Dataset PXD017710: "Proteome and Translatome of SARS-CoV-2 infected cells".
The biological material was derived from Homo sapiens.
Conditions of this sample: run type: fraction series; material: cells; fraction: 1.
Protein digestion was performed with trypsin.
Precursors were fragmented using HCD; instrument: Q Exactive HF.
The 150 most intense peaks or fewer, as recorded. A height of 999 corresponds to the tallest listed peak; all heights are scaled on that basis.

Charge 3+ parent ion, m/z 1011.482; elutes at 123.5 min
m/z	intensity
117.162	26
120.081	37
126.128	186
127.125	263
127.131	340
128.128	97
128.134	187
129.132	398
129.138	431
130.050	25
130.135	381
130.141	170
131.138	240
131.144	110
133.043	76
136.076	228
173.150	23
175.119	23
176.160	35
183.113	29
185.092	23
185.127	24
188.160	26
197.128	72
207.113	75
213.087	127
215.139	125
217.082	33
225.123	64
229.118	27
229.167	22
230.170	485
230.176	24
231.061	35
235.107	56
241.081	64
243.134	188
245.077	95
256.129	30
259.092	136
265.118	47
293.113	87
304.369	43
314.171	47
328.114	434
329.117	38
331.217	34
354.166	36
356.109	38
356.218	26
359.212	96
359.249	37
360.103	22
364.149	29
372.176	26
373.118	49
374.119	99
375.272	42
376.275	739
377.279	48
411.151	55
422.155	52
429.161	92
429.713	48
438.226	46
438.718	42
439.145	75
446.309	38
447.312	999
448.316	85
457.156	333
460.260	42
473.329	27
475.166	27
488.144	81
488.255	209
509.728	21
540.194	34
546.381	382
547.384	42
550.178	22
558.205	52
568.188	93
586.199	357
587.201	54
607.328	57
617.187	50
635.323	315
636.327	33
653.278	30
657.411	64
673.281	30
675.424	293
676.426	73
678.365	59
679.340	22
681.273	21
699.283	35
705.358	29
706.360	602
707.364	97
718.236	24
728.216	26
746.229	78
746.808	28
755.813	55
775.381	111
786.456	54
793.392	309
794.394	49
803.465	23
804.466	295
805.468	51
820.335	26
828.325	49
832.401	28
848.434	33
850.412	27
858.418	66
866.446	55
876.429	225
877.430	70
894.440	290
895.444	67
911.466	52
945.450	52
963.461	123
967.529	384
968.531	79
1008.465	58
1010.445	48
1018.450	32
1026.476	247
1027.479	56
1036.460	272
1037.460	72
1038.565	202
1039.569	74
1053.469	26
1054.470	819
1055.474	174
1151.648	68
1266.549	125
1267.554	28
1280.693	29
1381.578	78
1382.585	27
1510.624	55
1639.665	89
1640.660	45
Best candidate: [+229.1629]-EEFASTC[+57.0215]PDDEEIELAYEQ[+0.9840]VAK[+229.1629] - 99%
Mods: a TMT 6/10/11-plex tag on the N-terminus, carbamidomethylation on C7, deamidation on Q19 and a TMT 6/10/11-plex tag on K22
Molecular formula: C126[13C]8H204N26[15N]2O49S
Bond coverage: 20 of 21
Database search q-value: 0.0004
Source protein: Chloride intracellular channel protein 1 (CLIC1, O00299)
Protein's organism: Homo sapiens
Labelled peaks: 120.081 [imm. F] | 126.128 [reporter] | 127.125 [reporter] | 127.131 [reporter] | 128.128 [reporter] | 128.134 [reporter] | 129.132 [reporter] | 129.138 [reporter] | 130.135 [reporter] | 130.141 [reporter] | 131.138 [reporter] | 131.144 [reporter] | 133.043 [imm. C(cam)] | 136.076 [imm. Y] | 185.092 [internal PD-CO] | 185.127 [internal LA] | 207.113 [internal AY-CO] | 213.087 [internal PD] | 215.139 [internal EI-CO] | 217.082 [internal DE-CO] | 225.123 [internal EI-H2O] | 229.118 [internal Q[+0.9840]V] | 230.170 [whole tag] | 231.061 [internal DD] | 235.107 [internal AY] | 241.081 [internal EE-H2O] | 243.134 [internal EI] | 245.077 [internal DE] | 259.092 [internal EE] | 265.118 [internal YE-CO] | 293.113 [internal YE] | 314.171 [internal ELA] | 328.114 [internal PDD] | 329.117 [internal PDD iso1] | 331.217 [a1] | 354.166 [internal EEI-H2O] | 356.109 [internal DEE-H2O] | 356.218 [internal IEL] | 359.212 [b1] | 359.249 [y1-NH3] | 360.103 [internal DDE] | 364.149 [internal AYE] | 372.176 [internal EEI] | 373.118 [internal C[+57.0215]PD] | 374.119 [internal DEE] | 376.275 [y1] | 377.279 [y1 iso1] | 422.155 [internal YEQ[+0.9840]] | 447.312 [y2] | 448.316 [y2 iso1] | 457.156 [internal PDDE] | 460.260 [a2] | 488.144 [internal C[+57.0215]PDD] | 488.255 [b2] | 546.381 [y3] | 547.384 [y3 iso1] | 586.199 [internal PDDEE] | 587.201 [internal PDDEE iso1] | 607.328 [a3] | 635.323 [b3] | 636.327 [b3 iso1] | 657.411 [y4-H2O] | 675.424 [y4] | 676.426 [y4 iso1] | 678.365 [a4] | 699.283 [internal PDDEEI] | 706.360 [b4] | 707.364 [b4 iso1] | 775.381 [b5-H2O] | 786.456 [y5-H2O] | 793.392 [b5] | 794.394 [b5 iso1] | 804.466 [y5] | 805.468 [y5 iso1] | 866.446 [a6] | 876.429 [b6-H2O] | 877.430 [b6-H2O iso1] | 894.440 [b6] | 895.444 [b6 iso1] | 967.529 [y6] | 968.531 [y6 iso1] | 1026.476 [a7] | 1027.479 [a7 iso1] | 1036.460 [b7-H2O] | 1037.460 [b7-H2O iso1] | 1038.565 [y7] | 1039.569 [y7 iso1] | 1054.470 [b7] | 1055.474 [b7 iso1] | 1151.648 [y8] | 1266.549 [b9] | 1267.554 [b9 iso1] | 1280.693 [y9] | 1381.578 [b10] | 1382.585 [b10 iso1] | 1510.624 [b11] | 1639.665 [b12] | 1640.660 [b12 iso1]